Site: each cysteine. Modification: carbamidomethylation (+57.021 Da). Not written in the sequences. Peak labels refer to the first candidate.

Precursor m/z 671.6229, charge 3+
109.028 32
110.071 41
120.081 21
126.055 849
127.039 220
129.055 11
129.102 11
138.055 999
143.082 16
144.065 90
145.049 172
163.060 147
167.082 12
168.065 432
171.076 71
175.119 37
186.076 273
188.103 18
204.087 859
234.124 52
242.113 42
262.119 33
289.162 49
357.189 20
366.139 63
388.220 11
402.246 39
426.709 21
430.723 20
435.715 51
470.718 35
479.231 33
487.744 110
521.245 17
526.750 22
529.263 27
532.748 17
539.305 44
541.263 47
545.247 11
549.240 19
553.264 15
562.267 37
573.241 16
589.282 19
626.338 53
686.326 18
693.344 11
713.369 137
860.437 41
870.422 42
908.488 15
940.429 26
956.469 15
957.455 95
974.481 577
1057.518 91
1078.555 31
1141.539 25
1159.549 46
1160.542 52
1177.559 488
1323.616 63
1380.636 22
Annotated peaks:
m/z 110.071: immonium H
m/z 120.081: immonium F
m/z 138.055: oxonium HexNAc fragment
m/z 144.065: oxonium HexNAc fragment
m/z 168.065: oxonium HexNAc-2H2O
m/z 175.119: y1+
m/z 186.076: oxonium HexNAc-H2O
m/z 204.087: oxonium HexNAc
m/z 234.124: a2+
m/z 262.119: b2+
m/z 289.162: y2+
m/z 357.189: y6++
m/z 366.139: oxonium HexHexNAc
m/z 402.246: y3+
m/z 430.723: y7++
m/z 487.744: Y0++
m/z 539.305: y4+
m/z 545.247: a5+
m/z 573.241: b5+
m/z 589.282: Y1++
m/z 626.338: y5+
m/z 686.326: b6+
m/z 713.369: y6+
m/z 860.437: y7+
m/z 974.481: Y0+
m/z 1177.559: Y1+
m/z 1323.616: Y1+Fuc+
m/z 1380.636: Y2+
Top candidate: N(+1038.38)FSSHINR (prob. 0.90)
Calculated mass: 2011.8481 Da | Mass error: -0.6 ppm | Matched intensity: 66% | Bond coverage: 7 of 7 | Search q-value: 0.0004 | Source protein: 5'-3' exonuclease PLD4 (Pld4, Q8BG07) | Measured neutral mass: 2011.847 Da | Order not fixed by the main ion series: none

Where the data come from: Sample: Mus musculus. The sample: material: spleen. Proteolytic enzyme: trypsin. Spectra from LTQ Orbitrap Velos.